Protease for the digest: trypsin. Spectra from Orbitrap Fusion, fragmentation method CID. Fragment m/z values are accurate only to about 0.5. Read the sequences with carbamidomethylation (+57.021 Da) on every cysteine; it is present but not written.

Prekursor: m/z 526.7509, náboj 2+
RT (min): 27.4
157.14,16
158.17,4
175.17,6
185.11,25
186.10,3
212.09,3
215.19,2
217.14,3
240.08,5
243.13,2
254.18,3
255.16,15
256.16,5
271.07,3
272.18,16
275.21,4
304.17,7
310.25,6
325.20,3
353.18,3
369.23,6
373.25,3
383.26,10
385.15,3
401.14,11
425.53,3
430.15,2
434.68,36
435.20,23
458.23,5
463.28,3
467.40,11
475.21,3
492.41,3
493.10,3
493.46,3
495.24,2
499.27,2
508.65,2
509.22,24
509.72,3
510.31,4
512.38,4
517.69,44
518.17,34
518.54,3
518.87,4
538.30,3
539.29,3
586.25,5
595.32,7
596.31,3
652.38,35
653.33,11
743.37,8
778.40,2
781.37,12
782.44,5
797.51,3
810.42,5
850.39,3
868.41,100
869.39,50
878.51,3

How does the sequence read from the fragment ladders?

The 2+ precursor ion, m/z 526.7509, has neutral mass 1051.487 Da.

y series | from C-terminus | start H2O + H+ (19.018):
y1 175.17: +156.15 = R
y2 304.17: +129.00 = E
y3 467.40: +163.23 = Y
y4 595.32: +127.92 = K/Q
y5 652.38: +57.06 = G
y6 781.37: +128.99 = E
y7 868.41: +87.04 = S
Remaining mass between the last y ion and MH+: 184.08 = possibly A + L/I, or P + S (order not shown)

Stepping through the b ions from the N-terminus, beginning from a proton (1.007):
b2 185.11: +184.10 = possibly A + L/I, or P + S (order not shown)
b3 272.18: +87.07 = S
b4 401.14: +128.96 = E
b5 458.23: +57.09 = G
b6 586.25: +128.02 = K/Q
b8 878.51: +292.26 = possibly E + Y (order not shown)
From the last b ion to the whole peptide (MH+, less water): 155.97 = R

From these steps alone: {184.10}SEG(K/Q)YER.

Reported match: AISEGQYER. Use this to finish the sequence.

184.10 Da is AI, whose residues add up to 184.121.
Calculated mass 1051.493 Da; observed 1051.487 Da.

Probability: 0.99
Ions assigned: 157.14 a2 or y1-H2O, 175.17 y1, 185.11 b2, 254.18 b3-H2O, 255.16 b3-NH3, 272.18 b3, 304.17 y2, 373.25 a4, 383.26 b4-H2O, 401.14 b4, 434.68 y7²⁺, 458.23 b5, 467.40 y3, 517.69 precursor-H2O²⁺, 586.25 b6, 595.32 y4, 596.31 y4 M+1, 652.38 y5, 653.33 y5 M+1, 781.37 y6, 782.44 y6 M+1, 868.41 y7, 869.39 y7 M+1, 878.51 b8